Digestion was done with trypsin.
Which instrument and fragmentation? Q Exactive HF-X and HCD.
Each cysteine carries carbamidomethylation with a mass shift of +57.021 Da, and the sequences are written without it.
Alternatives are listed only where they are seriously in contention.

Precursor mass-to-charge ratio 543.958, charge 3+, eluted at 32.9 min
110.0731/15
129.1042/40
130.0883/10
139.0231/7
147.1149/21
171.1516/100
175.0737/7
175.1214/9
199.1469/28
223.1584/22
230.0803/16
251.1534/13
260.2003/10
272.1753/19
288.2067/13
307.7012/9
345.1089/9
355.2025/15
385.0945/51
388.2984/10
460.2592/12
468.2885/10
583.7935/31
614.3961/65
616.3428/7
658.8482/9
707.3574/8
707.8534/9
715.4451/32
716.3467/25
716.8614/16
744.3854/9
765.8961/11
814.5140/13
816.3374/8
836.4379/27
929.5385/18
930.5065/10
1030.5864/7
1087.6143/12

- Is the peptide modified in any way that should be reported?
  Modifications to report: none.

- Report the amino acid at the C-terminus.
  Lysine, symbol K.

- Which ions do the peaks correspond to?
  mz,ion
147.1149,y1 +K
260.2003,y2 +L
388.2984,y3 +K
614.3961,y5 +PE
307.7012,y5 2+
715.4451,y6 +T
814.5140,y7 +V
929.5385,y8 +D
1030.5864,y9 +T
1087.6143,y10 +G
658.8482,y12 2+ +ND
765.8961,y14 2+ +VD
199.1469,b2 +VV
129.1042,y1-H2O
130.0883,y1-NH3
707.3574,y13-H2O 2+
707.8534,y13-NH3 2+
171.1516,a2
230.0803,internal DN
345.1089,internal DND
355.2025,internal PEK
468.2885,internal PEKL

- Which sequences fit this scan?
  VVDNDGTDVTPEKLK - 99%

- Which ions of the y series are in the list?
  y1, y2, y3, y5, y6, y7, y8, y9, y10, y12 and y14.